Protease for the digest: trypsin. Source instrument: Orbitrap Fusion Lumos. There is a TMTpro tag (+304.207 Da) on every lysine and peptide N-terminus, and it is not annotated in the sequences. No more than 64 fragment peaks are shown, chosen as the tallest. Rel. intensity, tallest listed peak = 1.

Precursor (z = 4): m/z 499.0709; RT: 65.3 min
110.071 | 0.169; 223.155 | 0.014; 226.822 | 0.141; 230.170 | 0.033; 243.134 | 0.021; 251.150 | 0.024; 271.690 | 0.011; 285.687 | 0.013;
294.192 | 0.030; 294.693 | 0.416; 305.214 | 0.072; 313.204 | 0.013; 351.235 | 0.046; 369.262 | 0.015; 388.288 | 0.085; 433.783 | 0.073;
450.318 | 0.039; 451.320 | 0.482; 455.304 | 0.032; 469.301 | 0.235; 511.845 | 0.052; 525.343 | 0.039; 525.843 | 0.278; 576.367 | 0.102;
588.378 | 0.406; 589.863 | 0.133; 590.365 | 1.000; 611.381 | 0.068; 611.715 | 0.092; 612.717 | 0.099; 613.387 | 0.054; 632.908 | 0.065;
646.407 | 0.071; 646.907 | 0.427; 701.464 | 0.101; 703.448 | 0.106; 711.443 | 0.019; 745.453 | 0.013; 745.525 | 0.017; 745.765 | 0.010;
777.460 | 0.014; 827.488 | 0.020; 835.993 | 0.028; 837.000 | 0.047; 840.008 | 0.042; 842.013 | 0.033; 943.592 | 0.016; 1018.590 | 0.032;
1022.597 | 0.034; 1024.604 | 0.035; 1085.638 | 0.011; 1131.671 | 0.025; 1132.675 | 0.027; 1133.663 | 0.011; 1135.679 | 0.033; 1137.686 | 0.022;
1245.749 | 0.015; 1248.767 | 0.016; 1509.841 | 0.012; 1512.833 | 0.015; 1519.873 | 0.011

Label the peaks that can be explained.
y1	451.320
y2	588.378
y2++	294.693
y3	701.464
y3++	351.235
y5	943.592
b1++	369.262
b2++	433.783
b3++	469.301
b4++	525.843
b5++	590.365
b6++	646.907
b7++	703.448
internal-LH-CO	223.155
internal-LE	243.134
internal-LH	251.150
H immonium	110.071
whole tag	305.214

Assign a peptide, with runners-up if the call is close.
1. KEALELLHK - 99%

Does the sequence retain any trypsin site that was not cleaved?
Number missed: 1, directly after K1.

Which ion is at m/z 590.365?
Assignment for m/z 590.365: b5++, i.e. the first 5 residues (KEALE), charge 2+.

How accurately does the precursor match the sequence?
Against the calculated m/z of 499.0711, the error is -0.4 ppm.

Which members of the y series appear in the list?
y1, y2, y3 and y5.